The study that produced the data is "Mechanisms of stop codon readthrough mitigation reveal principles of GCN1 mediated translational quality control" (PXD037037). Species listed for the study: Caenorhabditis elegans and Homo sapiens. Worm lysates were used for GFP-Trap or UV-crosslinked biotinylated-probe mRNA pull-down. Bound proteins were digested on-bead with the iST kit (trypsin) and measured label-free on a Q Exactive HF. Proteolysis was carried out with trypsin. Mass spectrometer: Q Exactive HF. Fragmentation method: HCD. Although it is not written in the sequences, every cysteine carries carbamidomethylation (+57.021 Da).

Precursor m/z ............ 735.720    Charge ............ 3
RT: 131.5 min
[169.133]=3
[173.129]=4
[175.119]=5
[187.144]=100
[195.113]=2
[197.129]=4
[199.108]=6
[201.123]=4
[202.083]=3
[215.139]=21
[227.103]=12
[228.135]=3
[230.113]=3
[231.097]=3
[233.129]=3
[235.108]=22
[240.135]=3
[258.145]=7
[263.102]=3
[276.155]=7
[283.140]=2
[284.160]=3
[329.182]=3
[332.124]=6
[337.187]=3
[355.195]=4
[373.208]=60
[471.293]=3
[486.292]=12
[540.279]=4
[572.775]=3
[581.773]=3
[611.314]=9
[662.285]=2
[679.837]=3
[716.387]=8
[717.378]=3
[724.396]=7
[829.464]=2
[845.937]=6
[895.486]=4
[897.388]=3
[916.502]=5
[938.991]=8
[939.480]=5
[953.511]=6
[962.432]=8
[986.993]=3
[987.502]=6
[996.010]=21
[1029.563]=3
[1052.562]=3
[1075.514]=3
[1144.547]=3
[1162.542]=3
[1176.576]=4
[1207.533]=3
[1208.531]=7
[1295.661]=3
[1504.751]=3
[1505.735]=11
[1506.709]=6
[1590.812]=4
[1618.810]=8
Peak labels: 276.155 is y2; 373.208 is y3; 486.292 is y4; 716.387 is y6; 829.464 is y7; 916.502 is y8; 724.396 is y12^2; 845.937 is y14^2; 895.486 is y15^2; 938.991 is y16^2; 996.010 is y17^2; 1052.562 is y18^2; 215.139 is b2; 329.182 is b3; 1176.576 is b10; 1590.812 is b14; 258.145 is y2-H2O; 355.195 is y3-H2O; 986.993 is y17-H2O^2; 987.502 is y17-NH3^2; 197.129 is b2-H2O; 679.837 is b12-H2O^2; 187.144 is a2; 173.129 is int. IS-CO; 199.108 is int. PE-CO; 201.123 is int. IS; 202.083 is int. NS; 227.103 is int. PE; 228.135 is int. LN; 231.097 is int. TE; 235.108 is int. FD-CO; 263.102 is int. FD
Top hit: TLNSVQDRFDISITELPEK [near certain, 99%]
Formula: C96H157N25O34
Theoretical neutral mass: 2204.1325 Da
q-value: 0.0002
Protein: Spliceosome RNA helicase DDX39B homolog (hel-1, Q18212)
Position in protein: 395-413
Taxon: Caenorhabditis elegans
Precursor neutral mass: 2204.138 Da